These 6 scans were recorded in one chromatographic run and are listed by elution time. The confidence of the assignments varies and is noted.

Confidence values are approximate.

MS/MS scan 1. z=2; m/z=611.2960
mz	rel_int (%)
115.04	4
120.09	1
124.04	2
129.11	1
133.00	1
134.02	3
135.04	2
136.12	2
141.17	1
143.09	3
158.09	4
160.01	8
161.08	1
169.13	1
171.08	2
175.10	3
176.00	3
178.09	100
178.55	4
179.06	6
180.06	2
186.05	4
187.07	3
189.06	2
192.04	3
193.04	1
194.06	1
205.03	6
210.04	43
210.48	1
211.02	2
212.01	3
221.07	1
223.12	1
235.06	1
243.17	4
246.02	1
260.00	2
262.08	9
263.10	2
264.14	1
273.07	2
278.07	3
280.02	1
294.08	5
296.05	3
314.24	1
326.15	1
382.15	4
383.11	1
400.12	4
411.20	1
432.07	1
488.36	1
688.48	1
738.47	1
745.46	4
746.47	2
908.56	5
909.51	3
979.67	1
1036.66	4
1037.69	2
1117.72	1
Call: NAGAYGAEALER
How sure: 0.90
Assignments: {"imm. Y": 136.12, "y1": 175.10, "b2": 186.05, "b3": 243.17, "y4": 488.36, "y7": 745.46, "y7+i": 746.47, "y8": 908.56, "y8+i": 909.51, "y10": 1036.66, "y10+i": 1037.69}

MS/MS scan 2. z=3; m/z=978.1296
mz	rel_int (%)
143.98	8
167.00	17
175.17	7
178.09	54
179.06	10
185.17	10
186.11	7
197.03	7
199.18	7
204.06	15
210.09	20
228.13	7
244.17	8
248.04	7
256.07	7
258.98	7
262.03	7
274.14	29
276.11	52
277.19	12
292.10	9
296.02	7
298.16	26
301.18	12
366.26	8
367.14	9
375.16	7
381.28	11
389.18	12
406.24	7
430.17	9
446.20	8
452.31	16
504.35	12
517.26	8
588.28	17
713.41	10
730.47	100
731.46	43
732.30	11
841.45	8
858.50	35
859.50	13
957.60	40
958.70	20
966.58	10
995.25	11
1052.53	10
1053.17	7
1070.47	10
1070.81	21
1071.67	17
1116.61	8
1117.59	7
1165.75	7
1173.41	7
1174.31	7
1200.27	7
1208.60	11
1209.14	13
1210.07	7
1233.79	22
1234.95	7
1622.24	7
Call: DC(+57.02)LQALEDGH(+57.02)DTSSIYLVKPENTNR
How sure: 0.40
Competing matches: DC(+57.02)LQALE(+57.02)DGHDTSSIYLVKPENTNR (prob. 0.15); DC(+57.02)LQALEDGHD(+57.02)TSSIYLVKPENTNR (prob. 0.10); DC(+57.02)LQALED(+57.02)GHDTSSIYLVKPENTNR (prob. 0.10)
The site of the modification is ambiguous.
Assignments, assuming the first: {"y1": 175.17, "b2": 276.11, "b3": 389.18, "y4": 504.35, "b4": 517.26, "b5": 588.28, "y6-NH3": 713.41, "y6": 730.47, "y6+i": 731.46, "y7": 858.50, "y7+i": 859.50, "y8": 957.60, "y8+i": 958.70, "y9": 1070.81, "y9+i": 1071.67, "y19²⁺": 1116.61, "y20²⁺": 1173.41, "y21²⁺": 1208.60, "y10": 1233.79, "y10+i": 1234.95}

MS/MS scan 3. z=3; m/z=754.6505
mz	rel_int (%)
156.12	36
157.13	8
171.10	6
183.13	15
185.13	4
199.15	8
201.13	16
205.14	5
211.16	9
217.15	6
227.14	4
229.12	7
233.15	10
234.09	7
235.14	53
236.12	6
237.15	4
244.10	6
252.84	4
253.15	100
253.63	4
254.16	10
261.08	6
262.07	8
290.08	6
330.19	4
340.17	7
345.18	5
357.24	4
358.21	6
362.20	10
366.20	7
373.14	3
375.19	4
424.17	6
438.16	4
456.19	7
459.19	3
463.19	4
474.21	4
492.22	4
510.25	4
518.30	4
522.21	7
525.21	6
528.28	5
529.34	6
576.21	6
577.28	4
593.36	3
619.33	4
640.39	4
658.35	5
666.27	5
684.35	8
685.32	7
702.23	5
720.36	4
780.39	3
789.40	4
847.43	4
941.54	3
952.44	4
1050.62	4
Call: EVEC(+57.02)TTYSEIC(+57.02)TMEYIPH
How sure: 0.90
Competing matches: EVEC(+57.02)TTYSEIC(+57.02)TMEYLPH (prob. 0.10)
These differ only by I and L, which have the same mass.
Assignments, assuming the first: {"y1": 156.12, "a2": 201.13, "b2-H2O": 211.16, "b2": 229.12, "y2-H2O": 235.14, "y2": 253.15, "b3-H2O": 340.17, "b3": 358.21, "y3": 366.20, "b4": 518.30, "y4": 529.34, "b5": 619.33, "y5": 658.35, "b6": 720.36, "y6": 789.40}

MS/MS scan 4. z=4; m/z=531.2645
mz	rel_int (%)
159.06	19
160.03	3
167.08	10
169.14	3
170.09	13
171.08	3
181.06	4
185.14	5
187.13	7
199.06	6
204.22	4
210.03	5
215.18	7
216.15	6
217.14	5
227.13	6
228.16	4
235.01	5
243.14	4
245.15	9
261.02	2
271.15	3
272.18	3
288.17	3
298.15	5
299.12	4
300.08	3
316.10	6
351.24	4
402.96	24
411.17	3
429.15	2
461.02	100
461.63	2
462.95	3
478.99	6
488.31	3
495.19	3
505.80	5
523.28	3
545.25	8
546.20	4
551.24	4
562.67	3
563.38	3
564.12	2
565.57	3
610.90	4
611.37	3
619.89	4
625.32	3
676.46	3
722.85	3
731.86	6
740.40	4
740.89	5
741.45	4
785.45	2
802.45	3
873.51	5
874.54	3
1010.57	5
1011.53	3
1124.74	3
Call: EDVIWELLNHAQEH(+57.02)FGK
How sure: 0.55
Competing matches: EDVIWELLNHAQE(+57.02)HFGK (prob. 0.15)
The site of the modification is ambiguous.
Assignments, assuming the first: {"imm. W": 159.06, "y2": 204.22, "b2-H2O": 227.13, "b2": 245.15, "y3": 351.24, "y8²⁺": 505.80, "y4": 545.25, "y4+i": 546.20, "y12²⁺": 740.40, "y6": 802.45, "y7": 873.51, "y7+i": 874.54, "y8": 1010.57, "y8+i": 1011.53, "y9": 1124.74}

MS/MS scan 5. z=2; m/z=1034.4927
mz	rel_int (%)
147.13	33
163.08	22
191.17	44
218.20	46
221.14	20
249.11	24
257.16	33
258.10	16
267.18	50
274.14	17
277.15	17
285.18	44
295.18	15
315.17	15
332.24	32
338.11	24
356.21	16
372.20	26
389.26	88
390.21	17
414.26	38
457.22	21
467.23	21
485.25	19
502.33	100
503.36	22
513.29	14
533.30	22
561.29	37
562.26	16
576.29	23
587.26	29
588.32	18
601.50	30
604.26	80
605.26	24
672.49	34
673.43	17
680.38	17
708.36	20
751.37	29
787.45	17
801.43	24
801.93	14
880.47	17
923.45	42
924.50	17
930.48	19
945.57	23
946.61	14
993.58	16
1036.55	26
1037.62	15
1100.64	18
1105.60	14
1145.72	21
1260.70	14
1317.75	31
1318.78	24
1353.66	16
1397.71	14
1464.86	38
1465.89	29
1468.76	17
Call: (+43.01)-FFEHFGDLSSADAVLGNAK
How sure: 0.90
Assignments: {"y1": 147.13, "a1": 163.08, "b1": 191.17, "y2": 218.20, "y3-NH3": 315.17, "y3": 332.24, "b2": 338.11, "y4-NH3": 372.20, "y4": 389.26, "y4+i": 390.21, "b3": 467.23, "y5-NH3": 485.25, "y5": 502.33, "y5+i": 503.36, "a4": 576.29, "y6": 601.50, "b4": 604.26, "b4+i": 605.26, "y7": 672.49, "y7+i": 673.43, "b5": 751.37, "y8": 787.45, "y16²⁺": 801.43, "b7": 923.45, "b7+i": 924.50, "y10": 945.57, "y10+i": 946.61, "b8": 1036.55, "b8+i": 1037.62, "b9-H2O": 1105.60, "y12": 1145.72, "y13": 1260.70, "y14": 1317.75, "y14+i": 1318.78, "y15": 1464.86, "y15+i": 1465.89}

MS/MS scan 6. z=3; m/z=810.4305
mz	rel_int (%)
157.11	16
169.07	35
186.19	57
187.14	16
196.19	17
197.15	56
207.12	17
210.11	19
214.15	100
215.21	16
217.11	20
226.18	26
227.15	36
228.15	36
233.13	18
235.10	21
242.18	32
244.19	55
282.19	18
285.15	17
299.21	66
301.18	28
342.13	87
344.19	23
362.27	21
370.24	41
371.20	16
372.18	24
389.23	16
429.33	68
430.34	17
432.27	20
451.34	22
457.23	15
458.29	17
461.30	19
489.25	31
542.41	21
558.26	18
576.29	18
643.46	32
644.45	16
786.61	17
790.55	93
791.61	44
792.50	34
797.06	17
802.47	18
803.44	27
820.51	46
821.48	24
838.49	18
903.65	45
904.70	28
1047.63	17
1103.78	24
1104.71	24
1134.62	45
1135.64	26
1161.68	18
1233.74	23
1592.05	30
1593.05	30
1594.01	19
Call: QLFSGGTFPEDFSILFTIK(+57.02)PK
How sure: 0.75
Assignments: {"a2": 214.15, "y2-H2O": 226.18, "y2-NH3": 227.15, "b2": 242.18, "y2": 244.19, "b3-NH3": 372.18, "b3": 389.23, "y3": 429.33, "y3+i": 430.34, "b4-H2O": 458.29, "y4": 542.41, "y5": 643.46, "y5+i": 644.45, "y6": 790.55, "y6+i": 791.61, "b15²⁺": 820.51, "b8": 838.49, "y7": 903.65, "y7+i": 904.70, "y9": 1103.78, "y10-NH3": 1233.74, "y13": 1592.05, "y13+i": 1593.05}

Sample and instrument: Protease for the digest: trypsin. These are HCD spectra. Low-resolution MS/MS; allow 0.5 m/z on fragment masses.